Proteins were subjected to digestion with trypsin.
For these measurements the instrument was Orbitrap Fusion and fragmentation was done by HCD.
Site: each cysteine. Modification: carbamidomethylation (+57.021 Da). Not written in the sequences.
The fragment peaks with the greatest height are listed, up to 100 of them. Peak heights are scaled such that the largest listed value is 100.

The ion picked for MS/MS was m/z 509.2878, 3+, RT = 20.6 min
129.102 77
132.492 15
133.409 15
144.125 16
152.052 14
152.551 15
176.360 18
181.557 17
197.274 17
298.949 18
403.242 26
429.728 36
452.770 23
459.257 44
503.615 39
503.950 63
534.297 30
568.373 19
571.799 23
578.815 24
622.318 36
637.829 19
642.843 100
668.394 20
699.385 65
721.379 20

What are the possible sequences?
KLAANGLHVYPTNK (prob. 99%)

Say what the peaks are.
- 642.84: y12++
- 129.10: y1-H2O
- 699.39: y13++
- 503.95: p-NH3+++ iso1
- 459.26: y4
- 503.62: p-NH3+++
- 429.73: y7++
- 622.32: y5
- 534.30: b10++
- 403.24: b8++
- 571.80: y10++
- 452.77: b9++
- 721.38: y6

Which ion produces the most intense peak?
For m/z 642.843, the assignment is y12++: the last 12 residues (AANGLHVYPTNK), charge 2+.

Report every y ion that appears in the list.
y4, y5, y6, y7, y10, y12 and y13.